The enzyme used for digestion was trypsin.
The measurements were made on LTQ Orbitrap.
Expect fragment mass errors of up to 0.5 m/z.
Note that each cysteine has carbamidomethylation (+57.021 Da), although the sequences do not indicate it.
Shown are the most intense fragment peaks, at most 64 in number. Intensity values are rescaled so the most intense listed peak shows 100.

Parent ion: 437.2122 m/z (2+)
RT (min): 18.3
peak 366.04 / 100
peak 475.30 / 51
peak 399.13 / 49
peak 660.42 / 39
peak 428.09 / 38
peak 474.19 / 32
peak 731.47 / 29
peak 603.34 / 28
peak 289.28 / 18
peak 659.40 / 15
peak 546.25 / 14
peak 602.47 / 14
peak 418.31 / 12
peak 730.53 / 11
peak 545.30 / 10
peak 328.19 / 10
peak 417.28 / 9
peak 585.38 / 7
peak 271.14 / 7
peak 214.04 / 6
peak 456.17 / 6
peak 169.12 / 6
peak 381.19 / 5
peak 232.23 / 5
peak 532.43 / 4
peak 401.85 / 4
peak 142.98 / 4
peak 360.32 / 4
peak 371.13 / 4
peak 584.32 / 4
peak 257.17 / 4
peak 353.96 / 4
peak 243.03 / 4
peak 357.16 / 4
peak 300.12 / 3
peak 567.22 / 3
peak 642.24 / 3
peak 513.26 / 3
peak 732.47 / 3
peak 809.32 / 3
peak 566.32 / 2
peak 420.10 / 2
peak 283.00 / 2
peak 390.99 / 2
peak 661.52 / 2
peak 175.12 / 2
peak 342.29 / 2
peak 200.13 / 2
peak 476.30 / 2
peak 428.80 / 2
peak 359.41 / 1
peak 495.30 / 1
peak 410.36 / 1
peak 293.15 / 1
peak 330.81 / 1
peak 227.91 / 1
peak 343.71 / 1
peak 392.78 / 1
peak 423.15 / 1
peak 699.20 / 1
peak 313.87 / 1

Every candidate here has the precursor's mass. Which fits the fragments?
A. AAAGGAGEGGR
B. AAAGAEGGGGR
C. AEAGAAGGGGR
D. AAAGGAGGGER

A fits best. b and y ions matched: 21 for A, 17 for B, 10 for C and 18 for D.

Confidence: very high, 99%
Identified fragments: 232.23 -> y2 | 289.28 -> y3 | 418.31 -> y4 | 475.30 -> y5 | 546.25 -> y6 | 603.34 -> y7 | 660.42 -> y8 | 731.47 -> y9 | 366.04 -> y9(2+) | 401.85 -> y10(2+) | 142.98 -> b2 | 328.19 -> b5 | 399.13 -> b6 | 456.17 -> b7 | 381.19 -> b6-18 | 567.22 -> b8-18 | 428.09 -> p-18(2+) | 476.30 -> y5 isotope | 661.52 -> y8 isotope | 732.47 -> y9 isotope